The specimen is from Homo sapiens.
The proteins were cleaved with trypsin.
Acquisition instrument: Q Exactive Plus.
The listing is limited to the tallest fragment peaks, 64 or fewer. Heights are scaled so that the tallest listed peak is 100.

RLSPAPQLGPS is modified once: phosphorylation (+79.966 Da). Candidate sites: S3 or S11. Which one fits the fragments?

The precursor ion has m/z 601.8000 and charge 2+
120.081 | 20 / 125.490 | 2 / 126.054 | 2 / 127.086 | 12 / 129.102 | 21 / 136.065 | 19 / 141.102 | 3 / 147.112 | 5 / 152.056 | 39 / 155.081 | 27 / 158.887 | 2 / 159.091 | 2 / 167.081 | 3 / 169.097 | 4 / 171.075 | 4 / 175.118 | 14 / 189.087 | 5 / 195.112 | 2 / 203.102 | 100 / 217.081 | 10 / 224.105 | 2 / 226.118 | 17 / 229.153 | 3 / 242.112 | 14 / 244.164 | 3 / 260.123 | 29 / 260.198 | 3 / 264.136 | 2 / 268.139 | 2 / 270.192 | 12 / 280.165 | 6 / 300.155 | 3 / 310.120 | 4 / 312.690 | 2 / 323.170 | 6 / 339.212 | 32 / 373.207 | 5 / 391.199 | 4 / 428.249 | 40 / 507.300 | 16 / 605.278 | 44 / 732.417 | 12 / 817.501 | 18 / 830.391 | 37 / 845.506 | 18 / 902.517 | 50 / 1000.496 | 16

Modification site S3, peptide RLS[Phospho]PAPQLGPS. Putting the modification on S3 matches y2 at 203.102, b5 at 605.278 and b7 at 830.391; putting it on S11 does not.

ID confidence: near certain
Assigned peaks: 127.086 internal-GP-CO; 141.102 internal-PA-CO; 155.081 internal-GP; 169.097 internal-PA; 203.102 y2; 226.118 internal-PQ; 242.112 y3-H2O; 260.123 y3; 270.192 b2; 339.212 b3-H3PO4; 373.207 y4; 507.300 b5-H3PO4; 605.278 b5; 732.417 b7-H3PO4; 830.391 b7; 902.517 b9-H3PO4; 1000.496 b9